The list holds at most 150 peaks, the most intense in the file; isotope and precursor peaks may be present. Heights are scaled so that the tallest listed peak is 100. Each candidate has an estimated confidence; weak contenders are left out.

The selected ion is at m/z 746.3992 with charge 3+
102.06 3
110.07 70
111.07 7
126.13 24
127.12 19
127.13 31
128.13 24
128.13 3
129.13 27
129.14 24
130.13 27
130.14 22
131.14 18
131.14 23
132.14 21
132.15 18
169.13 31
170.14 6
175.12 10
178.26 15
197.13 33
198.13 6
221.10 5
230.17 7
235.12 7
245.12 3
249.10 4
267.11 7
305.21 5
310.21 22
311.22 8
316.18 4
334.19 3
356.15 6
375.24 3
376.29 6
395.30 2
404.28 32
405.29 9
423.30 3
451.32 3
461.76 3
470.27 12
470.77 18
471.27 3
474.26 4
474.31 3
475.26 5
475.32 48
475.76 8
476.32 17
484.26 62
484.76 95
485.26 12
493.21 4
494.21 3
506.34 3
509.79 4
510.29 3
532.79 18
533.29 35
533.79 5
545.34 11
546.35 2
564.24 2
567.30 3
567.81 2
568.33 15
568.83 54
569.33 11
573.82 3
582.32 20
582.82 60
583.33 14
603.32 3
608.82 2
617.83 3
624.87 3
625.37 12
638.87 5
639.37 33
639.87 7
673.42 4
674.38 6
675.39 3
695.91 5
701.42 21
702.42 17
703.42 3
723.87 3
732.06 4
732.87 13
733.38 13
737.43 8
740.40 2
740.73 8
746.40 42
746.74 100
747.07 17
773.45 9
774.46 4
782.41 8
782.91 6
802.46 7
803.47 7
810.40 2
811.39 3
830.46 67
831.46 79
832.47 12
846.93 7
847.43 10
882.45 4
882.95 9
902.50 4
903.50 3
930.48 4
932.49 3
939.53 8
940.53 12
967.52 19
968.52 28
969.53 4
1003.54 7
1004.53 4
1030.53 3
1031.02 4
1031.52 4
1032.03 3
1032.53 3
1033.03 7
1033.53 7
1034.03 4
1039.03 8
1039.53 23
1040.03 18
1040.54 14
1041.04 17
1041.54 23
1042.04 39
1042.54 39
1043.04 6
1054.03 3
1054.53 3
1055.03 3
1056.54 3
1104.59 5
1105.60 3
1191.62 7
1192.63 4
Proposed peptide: [+304.2071]-WRGENVSTTEVEAVLSR, probability 0.90
Modified residues: a TMTpro tag on the N-terminus
Elemental formula: C90[13C]7H158N26[15N]2O32
Error: -0.7 ppm
Intensity explained: 30%
Cleavages seen: 11 of 16
Protein match: Long-chain fatty acid transport protein 1 (Slc27a1, Q60714)
Order taken from the database: W1-N5, L15-S16
Peaks accounted for:
175.12	y_1
375.24	y_3
474.31	y_4
545.34	y_5
674.38	y_6
773.45	y_7
902.50	y_8
1003.54	y_9
1104.59	y_10
1191.62	y_11
474.26	b_5 2+
567.30	b_7 2+
617.83	b_8 2+
732.87	b_10 2+
782.41	b_11 2+
846.93	b_12 2+
882.45	b_13 2+
245.12	y_2-NH3
930.48	b_5-NH3
608.82	b_8-H2O 2+
723.87	b_10-H2O 2+
740.40	precursor-H2O 3+
740.73	precursor-NH3 3+
746.40	precursor 3+
102.06	imm E
305.21	cleaved tag
126.13	reporter ion
127.12	reporter ion
127.13	reporter ion
128.13	reporter ion
128.13	reporter ion
129.13	reporter ion
129.14	reporter ion
130.13	reporter ion
130.14	reporter ion
131.14	reporter ion
131.14	reporter ion
132.14	reporter ion
132.15	reporter ion
546.35	y_5 iso1
567.81	b_7 2+ iso1
675.39	y_6 iso1
733.38	b_10 2+ iso1
746.74	precursor 3+ iso1
747.07	precursor 3+ iso2
774.46	y_7 iso1
782.91	b_11 2+ iso1
847.43	b_12 2+ iso1
903.50	y_8 iso1
1192.63	y_11 iso1

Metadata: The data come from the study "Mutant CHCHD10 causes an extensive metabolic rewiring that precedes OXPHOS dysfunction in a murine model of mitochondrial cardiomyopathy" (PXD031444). The sample material stems from Mus musculus. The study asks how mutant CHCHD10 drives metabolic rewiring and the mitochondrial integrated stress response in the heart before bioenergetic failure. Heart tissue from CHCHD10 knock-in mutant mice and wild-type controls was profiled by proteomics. Experimental condition: material: heart. For digestion, trypsin was used. The peptide ions were fragmented by HCD; the mass spectrometer was Orbitrap Fusion Lumos.